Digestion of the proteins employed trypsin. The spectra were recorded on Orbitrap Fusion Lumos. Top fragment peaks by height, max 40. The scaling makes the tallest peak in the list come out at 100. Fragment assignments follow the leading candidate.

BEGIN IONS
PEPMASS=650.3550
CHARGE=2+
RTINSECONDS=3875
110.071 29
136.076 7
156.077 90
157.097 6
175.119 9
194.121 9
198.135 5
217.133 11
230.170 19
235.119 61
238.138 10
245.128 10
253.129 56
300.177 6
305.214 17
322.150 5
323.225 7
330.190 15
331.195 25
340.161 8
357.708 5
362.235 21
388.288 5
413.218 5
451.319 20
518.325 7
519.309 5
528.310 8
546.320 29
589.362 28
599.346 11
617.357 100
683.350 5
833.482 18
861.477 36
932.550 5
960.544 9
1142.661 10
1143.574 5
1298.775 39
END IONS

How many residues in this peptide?
10 amino acid residues.

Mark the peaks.
mz,ion
156.077,y1 +H
253.129,y2 +P
340.161,y3 +S
683.350,y6 +PFV
362.235,b1 +(+304.21)-G
546.320,b3 +PS
617.357,b4 +A
861.477,b6 +PF
960.544,b7 +V
235.119,y2-H2O
322.150,y3-H2O
528.310,b3-H2O
599.346,b4-H2O
518.325,a3
589.362,a4
833.482,a6
932.550,a7
217.133,internal PF-CO
245.128,internal PF
110.071,H immonium
305.214,intact tag

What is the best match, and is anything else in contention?
- (+304.21)-GPSAPFVSPH (prob. 99%)

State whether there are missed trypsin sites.
No missed cleavages.

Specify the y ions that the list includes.
y1, y2, y3 and y6.